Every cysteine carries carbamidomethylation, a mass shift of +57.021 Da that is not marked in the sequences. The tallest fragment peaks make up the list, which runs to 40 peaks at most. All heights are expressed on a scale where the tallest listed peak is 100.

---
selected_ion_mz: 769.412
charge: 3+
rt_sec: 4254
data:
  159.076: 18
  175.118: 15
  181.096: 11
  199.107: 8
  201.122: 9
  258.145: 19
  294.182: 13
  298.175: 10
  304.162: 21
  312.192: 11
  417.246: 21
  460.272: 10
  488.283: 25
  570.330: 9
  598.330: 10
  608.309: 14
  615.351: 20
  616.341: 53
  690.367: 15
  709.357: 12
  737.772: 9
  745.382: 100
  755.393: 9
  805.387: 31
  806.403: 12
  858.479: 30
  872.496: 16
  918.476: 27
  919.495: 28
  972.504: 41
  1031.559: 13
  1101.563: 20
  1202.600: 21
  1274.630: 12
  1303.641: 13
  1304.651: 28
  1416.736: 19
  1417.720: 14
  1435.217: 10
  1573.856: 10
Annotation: 460.272: y4 | 690.367: y6 | 805.387: y7 | 918.476: y8 | 1031.559: y9 | 1274.630: y12 | 298.175: b3 | 608.309: b5 | 709.357: b6 | 806.403: b7 | 919.495: b8 | 258.145: y2-H2O | 1101.563: y20-NH3^2+ | 294.182: internal TPL-H2O | 312.192: internal TPL
Possible peptides:
  SPIYFTPLIGDALIDTEAIEK 99%
PTMs: none; Molecular formula: C107H168N22O34; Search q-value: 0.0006; Source protein: Ethanolamine utilization protein EutA (HMP0721_1635, E6MIA2); Taxon: Pseudoramibacter alactolyticus; Precursor neutral mass: 2305.214 Da

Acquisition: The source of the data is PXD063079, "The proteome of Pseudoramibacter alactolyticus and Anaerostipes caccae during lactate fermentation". Organisms in this study: Anaerostipes caccae and Pseudoramibacter alactolyticus. Protease used: trypsin. Fragmentation: HCD; instrument: Q Exactive.